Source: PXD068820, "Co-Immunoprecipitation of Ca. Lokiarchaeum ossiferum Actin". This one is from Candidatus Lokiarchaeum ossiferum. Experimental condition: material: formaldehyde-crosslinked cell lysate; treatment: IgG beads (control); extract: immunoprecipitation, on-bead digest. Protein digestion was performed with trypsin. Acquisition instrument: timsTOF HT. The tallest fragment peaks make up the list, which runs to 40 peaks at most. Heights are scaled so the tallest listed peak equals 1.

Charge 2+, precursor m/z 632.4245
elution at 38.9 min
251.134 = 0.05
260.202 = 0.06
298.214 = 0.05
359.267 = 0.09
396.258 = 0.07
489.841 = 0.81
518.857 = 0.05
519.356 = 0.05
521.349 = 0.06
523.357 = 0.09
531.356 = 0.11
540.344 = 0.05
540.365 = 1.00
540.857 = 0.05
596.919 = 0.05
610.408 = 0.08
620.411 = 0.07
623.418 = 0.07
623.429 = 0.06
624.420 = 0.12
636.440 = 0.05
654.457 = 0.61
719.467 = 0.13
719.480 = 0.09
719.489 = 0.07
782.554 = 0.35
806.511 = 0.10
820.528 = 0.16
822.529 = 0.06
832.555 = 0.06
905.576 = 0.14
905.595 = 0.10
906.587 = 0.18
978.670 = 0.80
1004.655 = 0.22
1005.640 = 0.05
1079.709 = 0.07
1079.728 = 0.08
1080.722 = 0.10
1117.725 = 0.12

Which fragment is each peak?
- y2, 260.202
- y3, 359.267
- y6, 654.457
- y7, 782.554
- y9, 978.670
- y9²⁺, 489.841
- y10, 1079.728
- y10²⁺, 540.365
- b8, 806.511
- b9, 905.576
- b10, 1004.655
- b11, 1117.725
- y10-H2O²⁺, 531.356
- precursor-H2O²⁺, 623.418
- int(VVV), 298.214
- int(PVKPV), 521.349
- int(PVKPVV), 620.411
- y10 13C, 1080.722

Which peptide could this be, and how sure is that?
- AITPVKPVVVLK (99%)

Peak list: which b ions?
b8, b9, b10 and b11.

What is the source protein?
Acetate--CoA ligase [ADP-forming] II subunit alpha (NEF87_005013, A0ABY6HYW5), residues 227 to 238.

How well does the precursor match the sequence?
The computed m/z is 632.4236; the error is therefore +1.5 ppm.